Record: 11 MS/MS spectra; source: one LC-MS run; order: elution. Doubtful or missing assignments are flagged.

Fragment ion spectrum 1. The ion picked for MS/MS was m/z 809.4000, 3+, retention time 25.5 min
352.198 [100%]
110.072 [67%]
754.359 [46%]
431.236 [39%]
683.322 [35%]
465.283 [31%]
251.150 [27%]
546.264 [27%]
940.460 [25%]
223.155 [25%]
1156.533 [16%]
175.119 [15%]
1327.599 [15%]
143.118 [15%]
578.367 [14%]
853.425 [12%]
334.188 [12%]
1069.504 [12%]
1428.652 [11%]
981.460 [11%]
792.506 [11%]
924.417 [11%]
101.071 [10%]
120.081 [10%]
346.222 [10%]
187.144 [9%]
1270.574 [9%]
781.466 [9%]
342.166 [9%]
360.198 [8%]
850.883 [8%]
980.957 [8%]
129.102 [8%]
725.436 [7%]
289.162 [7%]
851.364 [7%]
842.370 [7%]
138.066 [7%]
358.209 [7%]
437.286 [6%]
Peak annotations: y1 +R (175.12); y2 +N (289.16); y3 +A (360.20); y4 +A (431.24); y5 +D (546.26); y6 +H (683.32); y6(2+) (342.17); y7 +A (754.36); y8 +V (853.43); y9 +S (940.46); y10 +E (1069.50); y11 +S (1156.53); y12 +N (1270.57); y13 +G (1327.60); y14 +T (1428.65); y17(2+) +GSQ (850.88); y18(2+) +F (924.42); y19(2+) +L (980.96); b3 +TLH (352.20); b4 +I (465.28); b5 +L (578.37); b6 +F (725.44); y17-NH3(2+) (842.37); b3-H2O (334.19); a2 (187.14); a4 (437.29); internal-LH-CO (223.16); internal-LH (251.15); immonium Q (101.07); immonium H (110.07); immonium F (120.08); y19(2+) M+1 (981.46)
Candidate sequences:
1) TLHILFGSQTGNSESVAHDAANR picked at isotope +1, almost certain
PTMs: none
Calculated mass: 2424.1782 Da
Bonds covered: 18 of 22
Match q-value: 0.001

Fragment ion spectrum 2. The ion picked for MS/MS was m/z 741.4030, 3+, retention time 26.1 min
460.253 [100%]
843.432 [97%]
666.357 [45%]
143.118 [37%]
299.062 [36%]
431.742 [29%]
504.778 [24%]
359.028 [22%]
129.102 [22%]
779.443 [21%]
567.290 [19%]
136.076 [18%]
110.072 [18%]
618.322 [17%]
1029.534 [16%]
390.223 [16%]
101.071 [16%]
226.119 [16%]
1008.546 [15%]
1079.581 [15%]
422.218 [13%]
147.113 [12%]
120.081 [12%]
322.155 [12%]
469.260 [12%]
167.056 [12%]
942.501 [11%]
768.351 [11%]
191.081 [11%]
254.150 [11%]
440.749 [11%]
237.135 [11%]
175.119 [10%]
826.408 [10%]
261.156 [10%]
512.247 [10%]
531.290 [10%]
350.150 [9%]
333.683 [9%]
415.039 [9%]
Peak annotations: y1 +K (147.11); y2 +N (261.16); y4 +QA (460.25); y5 +A (531.29); y6 +S (618.32); y8 +PQ (843.43); y8(2+) (422.22); y9 +V (942.50); y10 +S (1029.53); b2 +HV (237.14); b6 (567.29); b7 +V (666.36); b7(2+) (333.68); b8 +L (779.44); b8(2+) (390.22); b9(2+) +T (440.75); b10(2+) +G (469.26); b11 +A (1008.55); b11(2+) (504.78); b12 +A (1079.58); y1-H2O (129.10); y8-NH3 (826.41); b9-H2O(2+) (431.74); internal-PQ (226.12); internal-PQSAQ (512.25); immonium Q (101.07); immonium H (110.07)
Candidate sequences:
1) HVATSAVLTGAALSVPQSAQANK picked at isotope +1, almost certain
PTMs: none
Calculated mass: 2220.1862 Da
Bonds covered: 16 of 22
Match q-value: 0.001

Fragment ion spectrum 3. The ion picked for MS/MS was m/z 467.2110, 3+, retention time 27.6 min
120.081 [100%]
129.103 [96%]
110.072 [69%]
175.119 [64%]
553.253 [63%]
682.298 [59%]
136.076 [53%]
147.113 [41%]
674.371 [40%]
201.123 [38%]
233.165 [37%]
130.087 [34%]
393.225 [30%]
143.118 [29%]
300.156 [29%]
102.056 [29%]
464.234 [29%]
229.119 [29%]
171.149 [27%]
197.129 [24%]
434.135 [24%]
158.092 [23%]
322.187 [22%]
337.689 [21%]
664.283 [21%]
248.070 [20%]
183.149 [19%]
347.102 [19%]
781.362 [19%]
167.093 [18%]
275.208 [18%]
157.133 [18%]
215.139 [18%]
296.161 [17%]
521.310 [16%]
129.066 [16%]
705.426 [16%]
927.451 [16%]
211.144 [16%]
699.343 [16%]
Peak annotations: y1 +R (175.12); y2 +F (322.19); y3 +A (393.23); y4 +C[Carbamidomethyl] (553.25); y5 +E (682.30); y6 +V (781.36); b2 +SC[Carbamidomethyl] (248.07); b4 +AD (434.14); y1-NH3 (158.09); y5-H2O (664.28); internal-ADL (300.16); internal-C[Carbamidomethyl]AD (347.10); immonium E (102.06); immonium F (120.08)
Candidate sequences:
1) SC[Carbamidomethyl]ADLAVEC[Carbamidomethyl]AFR picked at isotope +1, almost certain
PTMs: carbamidomethylation on C2 and carbamidomethylation on C9
Calculated mass: 1397.6068 Da
Bonds covered: 8 of 11
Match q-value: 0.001

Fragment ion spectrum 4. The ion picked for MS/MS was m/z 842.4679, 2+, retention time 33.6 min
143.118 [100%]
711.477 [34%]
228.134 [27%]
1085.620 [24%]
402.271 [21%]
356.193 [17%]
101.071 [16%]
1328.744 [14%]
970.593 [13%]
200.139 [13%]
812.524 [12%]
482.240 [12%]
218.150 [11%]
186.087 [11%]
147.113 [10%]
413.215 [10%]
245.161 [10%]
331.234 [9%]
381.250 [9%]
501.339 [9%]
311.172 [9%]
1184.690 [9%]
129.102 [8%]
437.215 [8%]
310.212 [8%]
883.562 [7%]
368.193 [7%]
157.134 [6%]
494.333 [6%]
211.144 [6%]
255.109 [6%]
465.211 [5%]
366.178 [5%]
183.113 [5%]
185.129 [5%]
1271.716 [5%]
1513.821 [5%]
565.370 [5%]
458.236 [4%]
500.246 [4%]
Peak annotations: y1 +K (147.11); y2 +A (218.15); y3 +L (331.23); y4 +A (402.27); y5 +V (501.34); y7 +PL (711.48); y8 +T (812.52); y9 +A (883.56); y10 +S (970.59); y11 +D (1085.62); y12 +V (1184.69); y13 +S (1271.72); y14 +G (1328.74); y16 +GQ (1513.82); b2 +[Carbamidomethyl]-LG (228.13); b3 +Q (356.19); b4 +G (413.22); b5 +S (500.25); y1-H2O (129.10); b5-H2O (482.24); a1 (143.12); a2 (200.14); internal-AL-CO (157.13); internal-AL (185.13); internal-GQ (186.09); internal-PL (211.14); internal-PLV (310.21); internal-PLVA (381.25); internal-PLVAL (494.33); internal-PLVALA (565.37); immonium Q (101.07)
Candidate sequences:
1) [Carbamidomethyl]-LGQGSVDSATPLVALAK, highly likely
PTMs: carbamidomethylation on the N-terminus
Calculated mass: 1682.9203 Da
Error: +0.6 ppm
Bonds covered: 15 of 16
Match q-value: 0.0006

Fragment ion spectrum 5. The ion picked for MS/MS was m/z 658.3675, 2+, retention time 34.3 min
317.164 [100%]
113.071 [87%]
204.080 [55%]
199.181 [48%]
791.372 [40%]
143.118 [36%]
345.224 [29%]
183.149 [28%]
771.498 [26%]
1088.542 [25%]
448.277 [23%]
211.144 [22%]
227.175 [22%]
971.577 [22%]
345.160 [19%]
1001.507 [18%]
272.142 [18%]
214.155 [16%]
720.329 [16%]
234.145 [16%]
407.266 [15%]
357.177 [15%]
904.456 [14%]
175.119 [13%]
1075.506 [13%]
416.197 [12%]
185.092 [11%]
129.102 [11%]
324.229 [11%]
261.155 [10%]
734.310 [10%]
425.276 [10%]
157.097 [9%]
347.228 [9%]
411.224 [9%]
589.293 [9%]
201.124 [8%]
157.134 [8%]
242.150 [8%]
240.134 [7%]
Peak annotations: y1 +R (175.12); y3 +GL (345.22); y5 +ED (589.29); y6 +M (720.33); y7 +A (791.37); y8 +I (904.46); y9 +P (1001.51); y10 +S (1088.54); b2 +LI (227.18); a2 (199.18)
Candidate sequences:
1) LISPIAMEDGLR picked at isotope +1, highly likely
PTMs: none
Calculated mass: 1313.7013 Da
Bonds covered: 8 of 11
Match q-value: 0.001

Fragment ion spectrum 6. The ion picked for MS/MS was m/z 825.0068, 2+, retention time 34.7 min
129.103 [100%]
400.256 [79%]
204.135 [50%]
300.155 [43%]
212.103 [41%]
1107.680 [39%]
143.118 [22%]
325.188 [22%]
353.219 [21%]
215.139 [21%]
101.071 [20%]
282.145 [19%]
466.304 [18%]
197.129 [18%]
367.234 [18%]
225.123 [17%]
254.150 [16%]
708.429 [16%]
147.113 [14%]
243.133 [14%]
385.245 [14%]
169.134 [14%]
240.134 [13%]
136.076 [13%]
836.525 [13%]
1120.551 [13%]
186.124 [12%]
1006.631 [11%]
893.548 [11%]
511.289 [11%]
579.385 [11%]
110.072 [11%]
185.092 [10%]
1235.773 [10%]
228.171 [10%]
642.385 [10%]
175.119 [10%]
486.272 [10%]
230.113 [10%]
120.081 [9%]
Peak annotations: y1 +K (147.11); y2 +G (204.14); y4 +PV (400.26); y6 +LE (642.39); y11 (1107.68); y12 +K (1235.77); b2 +EI (243.13); b3 +G (300.16); b9 (893.55); b10 +I (1006.63); y1-H2O (129.10); y2-H2O (186.12); y5-H2O (511.29); b2-H2O (225.12); b3-H2O (282.15); a2 (215.14); internal-PV-CO (169.13); internal-PV (197.13); internal-PAA (240.13); internal-PVG (254.15); internal-PAAI (353.22); internal-PAAII (466.30); internal-PAAIIL (579.39)
Candidate sequences:
1) EIGIKPAAIILEPVGK picked at isotope +1, almost certain
PTMs: none
Calculated mass: 1646.9971 Da
Bonds covered: 9 of 15
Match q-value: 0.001

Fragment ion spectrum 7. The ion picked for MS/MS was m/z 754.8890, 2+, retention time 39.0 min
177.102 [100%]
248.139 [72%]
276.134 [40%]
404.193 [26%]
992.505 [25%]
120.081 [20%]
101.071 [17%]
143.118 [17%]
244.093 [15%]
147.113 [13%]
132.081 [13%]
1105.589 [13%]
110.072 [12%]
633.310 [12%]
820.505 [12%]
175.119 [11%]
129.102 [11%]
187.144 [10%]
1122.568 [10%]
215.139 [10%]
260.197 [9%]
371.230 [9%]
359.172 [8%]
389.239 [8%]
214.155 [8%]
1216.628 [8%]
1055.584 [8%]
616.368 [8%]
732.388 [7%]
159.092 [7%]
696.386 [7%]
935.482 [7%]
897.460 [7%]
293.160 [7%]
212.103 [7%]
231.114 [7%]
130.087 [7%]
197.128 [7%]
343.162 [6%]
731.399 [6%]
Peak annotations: y1 +K (147.11); y2 +L (260.20); y3 +E (389.24); y5 +QV (616.37); y6 +D (731.40); y8 +GF (935.48); y9 +G (992.51); y10 +L (1105.59); b2 +[Carbamidomethyl]-FA (276.13); b3 +Q (404.19); y1-H2O (129.10); y1-NH3 (130.09); y3-H2O (371.23); y11-NH3 (1216.63); a1 (177.10); a2 (248.14); internal-DQ (244.09); internal-DQV (343.16); immonium Q (101.07); immonium F (120.08)
Candidate sequences:
1) [Carbamidomethyl]-FAQLGGFDQVELK, more likely than not

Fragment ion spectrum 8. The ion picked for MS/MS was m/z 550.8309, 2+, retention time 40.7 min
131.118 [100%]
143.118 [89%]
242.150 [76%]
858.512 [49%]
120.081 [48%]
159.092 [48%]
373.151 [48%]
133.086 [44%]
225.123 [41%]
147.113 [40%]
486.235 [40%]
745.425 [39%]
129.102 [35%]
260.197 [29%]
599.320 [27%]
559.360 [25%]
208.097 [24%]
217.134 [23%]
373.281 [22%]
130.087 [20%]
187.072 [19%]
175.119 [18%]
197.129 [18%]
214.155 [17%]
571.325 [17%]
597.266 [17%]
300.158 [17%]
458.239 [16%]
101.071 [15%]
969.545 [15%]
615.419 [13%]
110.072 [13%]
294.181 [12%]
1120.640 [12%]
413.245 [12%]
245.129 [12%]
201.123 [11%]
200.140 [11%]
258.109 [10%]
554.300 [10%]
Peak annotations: y1 +K (147.11); y2 +L (260.20); y3 +L (373.28); y4 +W (559.36); y6 +GE (745.43); y7 +L (858.51); b2 +LQ (242.15); y1-H2O (129.10); y1-NH3 (130.09); y8-NH3 (969.55); b2-NH3 (225.12); a2 (214.16); internal-GEW (373.15); internal-LGEW (486.24); immonium Q (101.07); immonium W (159.09)
Candidate sequences:
1) LQLGEWLLK picked at isotope +1, highly likely
PTMs: none
Calculated mass: 1098.6437 Da
Bonds covered: 6 of 8
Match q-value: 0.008

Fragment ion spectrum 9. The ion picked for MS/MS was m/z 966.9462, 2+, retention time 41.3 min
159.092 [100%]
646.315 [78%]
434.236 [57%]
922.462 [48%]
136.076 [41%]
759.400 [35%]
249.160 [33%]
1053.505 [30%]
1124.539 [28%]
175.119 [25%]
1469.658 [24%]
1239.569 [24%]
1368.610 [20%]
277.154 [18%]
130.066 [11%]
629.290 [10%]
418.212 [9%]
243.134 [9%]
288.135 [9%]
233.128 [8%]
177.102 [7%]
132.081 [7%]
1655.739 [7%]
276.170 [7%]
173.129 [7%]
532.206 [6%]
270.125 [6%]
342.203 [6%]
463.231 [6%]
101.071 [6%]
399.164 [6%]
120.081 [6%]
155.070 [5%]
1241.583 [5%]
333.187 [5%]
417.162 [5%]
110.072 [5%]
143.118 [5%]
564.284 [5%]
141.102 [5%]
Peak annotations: y1 +R (175.12); y3 +SA (333.19); y4 +T (434.24); y6 +PD (646.32); y7 +L (759.40); y8 +Y (922.46); y9 +M (1053.51); y10 +A (1124.54); y11 +D (1239.57); y12 +E (1368.61); y13 +T (1469.66); y14 +W (1655.74); b2 +YL (277.15); b3 +W (463.23); b4 +T (564.28); y6-NH3 (629.29); a2 (249.16); internal-WT-H2O (270.13); internal-WT (288.14); internal-TEDA (417.16); internal-WTED (532.21); immonium Y (136.08); immonium W (159.09)
Candidate sequences:
1) YLWTEDAMYLPDTSAR picked at isotope +1, almost certain
PTMs: none
Calculated mass: 1930.8771 Da
Bonds covered: 12 of 15
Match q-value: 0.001
From protein: Formylmethanofuran dehydrogenase subunit B (A1356_06685, A0AA91DFP0)

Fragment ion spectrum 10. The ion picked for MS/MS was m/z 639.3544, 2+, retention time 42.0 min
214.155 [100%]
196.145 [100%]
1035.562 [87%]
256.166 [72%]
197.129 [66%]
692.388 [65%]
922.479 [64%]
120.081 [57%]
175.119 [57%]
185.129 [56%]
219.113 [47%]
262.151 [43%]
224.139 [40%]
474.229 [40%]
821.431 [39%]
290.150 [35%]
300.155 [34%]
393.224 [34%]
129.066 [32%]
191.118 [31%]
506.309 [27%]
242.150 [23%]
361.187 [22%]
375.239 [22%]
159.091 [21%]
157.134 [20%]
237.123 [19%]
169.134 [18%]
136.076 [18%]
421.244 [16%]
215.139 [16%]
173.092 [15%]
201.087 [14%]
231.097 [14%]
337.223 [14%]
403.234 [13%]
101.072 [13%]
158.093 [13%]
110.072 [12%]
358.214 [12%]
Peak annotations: y1 +R (175.12); y3 +AF (393.22); y4 +I (506.31); y5 +W (692.39); y6 +E (821.43); y7 +T (922.48); y8 +L (1035.56); b2 +QI (242.15); y1-NH3 (158.09); b2-H2O (224.14); b3-H2O (337.22); a1 (101.07); a2 (214.16); internal-IA-CO (157.13); internal-IA (185.13); internal-AF-CO (191.12); internal-LT-H2O (197.13); internal-LT (215.14); internal-AF (219.11); internal-TE (231.10); immonium F (120.08); immonium W (159.09)
Candidate sequences:
1) QILTEWIAFR picked at isotope +1, almost certain
PTMs: none
Calculated mass: 1275.6976 Da
Bonds covered: 7 of 9
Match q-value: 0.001
From protein: DNA topoisomerase 4 subunit A (parC, A0AA91DEY3)

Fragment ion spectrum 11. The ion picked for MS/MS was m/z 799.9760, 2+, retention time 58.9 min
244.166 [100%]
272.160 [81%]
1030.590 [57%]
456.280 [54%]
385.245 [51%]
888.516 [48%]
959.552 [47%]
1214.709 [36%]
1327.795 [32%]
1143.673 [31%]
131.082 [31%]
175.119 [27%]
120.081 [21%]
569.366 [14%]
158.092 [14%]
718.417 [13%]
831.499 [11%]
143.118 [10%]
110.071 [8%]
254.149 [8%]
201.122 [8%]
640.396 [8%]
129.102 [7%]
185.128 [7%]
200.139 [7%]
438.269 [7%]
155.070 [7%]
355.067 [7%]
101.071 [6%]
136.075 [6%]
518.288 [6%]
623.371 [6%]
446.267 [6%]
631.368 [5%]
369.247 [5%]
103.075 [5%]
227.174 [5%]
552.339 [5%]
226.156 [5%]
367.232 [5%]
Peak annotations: y1 +R (175.12); y4 +TLE (518.29); y7 +LSL (831.50); y8 +G (888.52); y9 +A (959.55); y10 +A (1030.59); y11 +L (1143.67); y12 +A (1214.71); y13 +L (1327.80); b2 +[Carbamidomethyl]-TL (272.16); b3 +L (385.25); b4 +A (456.28); b5 +L (569.37); y1-NH3 (158.09); b2-H2O (254.15); b3-H2O (367.23); b4-H2O (438.27); a1 (131.08); a2 (244.17); internal-LA (185.13); internal-LS (201.12); internal-LL (227.17); internal-LALA (369.25)
Candidate sequences:
1) [Carbamidomethyl]-TLLALAAGLSLTLER, about even

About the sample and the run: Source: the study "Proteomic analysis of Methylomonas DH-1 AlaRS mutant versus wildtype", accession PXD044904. Sample source (organism): Methylomonas sp. Cell lysate proteins (100 µg) in TEAB reduced with DTT, alkylated with IAA, trypsin-digested, desalted on Oasis HLB; nanoLC on PepMap C18 50 cm, 130 min gradient; Q Exactive Plus positive mode, data-dependent top 12. Experimental condition: strain: DH-1; material: cells; medium: nitrate mineral salts medium with 20% methane. Enzyme used for proteolysis: trypsin. These are HCD spectra acquired on Q Exactive Plus.